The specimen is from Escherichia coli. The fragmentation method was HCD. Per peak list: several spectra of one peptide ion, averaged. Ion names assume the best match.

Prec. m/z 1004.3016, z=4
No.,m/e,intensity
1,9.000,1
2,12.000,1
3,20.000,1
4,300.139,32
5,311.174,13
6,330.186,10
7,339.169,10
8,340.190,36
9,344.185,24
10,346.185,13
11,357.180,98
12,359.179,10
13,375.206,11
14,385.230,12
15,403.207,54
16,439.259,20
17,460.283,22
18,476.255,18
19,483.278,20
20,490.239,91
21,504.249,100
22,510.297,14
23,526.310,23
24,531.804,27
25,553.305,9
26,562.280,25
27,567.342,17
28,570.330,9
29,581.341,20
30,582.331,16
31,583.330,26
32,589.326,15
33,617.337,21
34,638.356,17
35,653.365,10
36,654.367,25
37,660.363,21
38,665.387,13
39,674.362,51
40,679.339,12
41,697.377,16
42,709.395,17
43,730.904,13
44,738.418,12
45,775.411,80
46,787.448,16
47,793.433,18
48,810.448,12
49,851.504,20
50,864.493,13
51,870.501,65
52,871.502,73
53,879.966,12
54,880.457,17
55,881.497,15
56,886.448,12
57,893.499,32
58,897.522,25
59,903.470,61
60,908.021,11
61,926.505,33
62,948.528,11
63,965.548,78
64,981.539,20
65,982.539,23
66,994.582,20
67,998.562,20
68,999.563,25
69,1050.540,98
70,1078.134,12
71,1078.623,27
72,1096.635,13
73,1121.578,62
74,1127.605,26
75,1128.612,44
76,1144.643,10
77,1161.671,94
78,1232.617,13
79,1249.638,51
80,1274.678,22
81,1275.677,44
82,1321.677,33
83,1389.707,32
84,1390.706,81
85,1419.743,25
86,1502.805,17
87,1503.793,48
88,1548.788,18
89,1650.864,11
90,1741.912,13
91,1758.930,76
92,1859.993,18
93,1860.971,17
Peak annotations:
346.185 → y3
403.207 → y4
490.239 → y5
674.362 → y7
775.411 → y8
903.470 → y9
1050.540 → y10
1121.578 → y11
1249.638 → y12
1419.743 → y14
1548.788 → y15
1758.930 → y17
879.966 → y17++
738.418 → b7
851.504 → b8
965.548 → b9
483.278 → b9++
531.804 → b10++
1161.671 → b11
581.341 → b11++
665.387 → b13++
730.904 → b14++
787.448 → b15++
908.021 → b18++
1078.134 → b21++
886.448 → y9-NH3
1232.617 → y12-NH3
1741.912 → y17-NH3
1127.605 → y22-NH3++
948.528 → b9-NH3
1144.643 → b11-NH3
300.139 → int(PAM)
311.174 → int(NPV)
340.190 → int(PIE)
357.180 → int(DQL)
439.259 → int(PIEV)
510.297 → int(PIEVA)
526.310 → int(PAMLL)
582.331 → int(PKDQL)
583.330 → int(PAMLLG)
638.356 → int(PIEVAQ)
880.457 → y17++ iso1
1078.623 → b21++ iso1
Peptide call: LGVPKDQLNPVPAMLLGALNLTPIEVAQAFQTIASGGNR (0.99)
Modifications: none; Formula: C179H297N49O53S; Calculated mass: 4013.1772 Da; Cleavages seen: 22 of 38; Residues whose order the peaks leave open: L1-Q7, P12-A13, L16-A18, L19-L21, P23-I24, V26-A27, I33-A34, G37-R39